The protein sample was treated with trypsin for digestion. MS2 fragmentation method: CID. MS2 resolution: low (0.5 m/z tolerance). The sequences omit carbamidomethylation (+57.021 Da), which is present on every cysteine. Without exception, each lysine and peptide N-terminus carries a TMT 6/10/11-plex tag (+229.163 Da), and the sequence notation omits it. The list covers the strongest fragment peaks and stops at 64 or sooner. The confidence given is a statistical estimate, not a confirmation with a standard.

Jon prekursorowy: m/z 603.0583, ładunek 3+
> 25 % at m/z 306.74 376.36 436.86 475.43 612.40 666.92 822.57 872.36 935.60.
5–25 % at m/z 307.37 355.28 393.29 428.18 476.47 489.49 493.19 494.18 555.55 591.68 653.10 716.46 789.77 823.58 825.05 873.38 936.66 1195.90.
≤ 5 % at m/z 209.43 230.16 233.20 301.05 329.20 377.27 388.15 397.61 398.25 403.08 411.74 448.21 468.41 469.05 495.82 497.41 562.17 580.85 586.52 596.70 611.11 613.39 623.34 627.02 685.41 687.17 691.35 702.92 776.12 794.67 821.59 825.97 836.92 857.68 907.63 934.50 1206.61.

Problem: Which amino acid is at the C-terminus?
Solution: The residue is lysine (K).

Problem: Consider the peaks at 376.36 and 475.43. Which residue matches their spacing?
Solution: Difference 99.07, in line with valine (V) (residue mass 99.07).

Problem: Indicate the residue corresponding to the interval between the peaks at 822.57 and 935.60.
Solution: Delta = 113.03; match: leucine or isoleucine (L/I) (residue mass 113.08).

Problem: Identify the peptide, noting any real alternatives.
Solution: VLLGPLLPYHVK
ID confidence: 0.99

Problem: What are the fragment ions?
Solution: 306.74 is y3++ or b4++, 329.20 is b1, 355.28 is b5++, 376.36 is y1, 377.27 is y1 isotope, 436.86 is y5++, 468.41 is b7++, 475.43 is y2, 476.47 is y2 isotope, 493.19 is y6++, 555.55 is b3, 612.40 is y3 or b4, 627.02 is y9++, 666.92 is b10++, 716.46 is b11++, 822.57 is b6, 823.58 is b6 isotope, 872.36 is y5, 873.38 is y5 isotope, 935.60 is b7, 936.66 is b7 isotope, 1195.90 is b9 or y8